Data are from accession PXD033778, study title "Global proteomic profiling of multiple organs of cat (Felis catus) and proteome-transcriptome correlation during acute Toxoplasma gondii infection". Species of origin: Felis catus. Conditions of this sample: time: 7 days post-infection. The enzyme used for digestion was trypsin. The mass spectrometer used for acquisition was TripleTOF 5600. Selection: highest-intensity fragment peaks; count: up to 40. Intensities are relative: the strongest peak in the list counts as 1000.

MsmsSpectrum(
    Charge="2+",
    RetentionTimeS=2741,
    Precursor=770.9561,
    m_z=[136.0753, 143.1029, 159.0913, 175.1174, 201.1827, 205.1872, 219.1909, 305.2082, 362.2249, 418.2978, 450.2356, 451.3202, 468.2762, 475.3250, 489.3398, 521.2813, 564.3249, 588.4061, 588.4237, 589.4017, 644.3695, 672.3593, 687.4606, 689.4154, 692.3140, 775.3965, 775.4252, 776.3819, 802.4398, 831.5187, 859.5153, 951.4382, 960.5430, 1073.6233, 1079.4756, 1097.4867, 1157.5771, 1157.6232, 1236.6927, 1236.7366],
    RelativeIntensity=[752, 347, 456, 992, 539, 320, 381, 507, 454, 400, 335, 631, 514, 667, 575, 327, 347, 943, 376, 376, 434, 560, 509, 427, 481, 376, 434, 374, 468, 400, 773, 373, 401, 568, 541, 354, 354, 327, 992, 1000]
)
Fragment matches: 175.1174 y1; 960.5430 y8; 1073.6233 y9; 468.2762 b1; 136.0753 Imm-Y; 305.2082 whole tag
ID: (itraq8)-YIESPVLFLR 90%
Modified residues: an iTRAQ 8-plex tag on the N-terminus
Mass error: +0.6 ppm
Bond coverage: 3 of 9
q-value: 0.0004
Protein's organism: Felis catus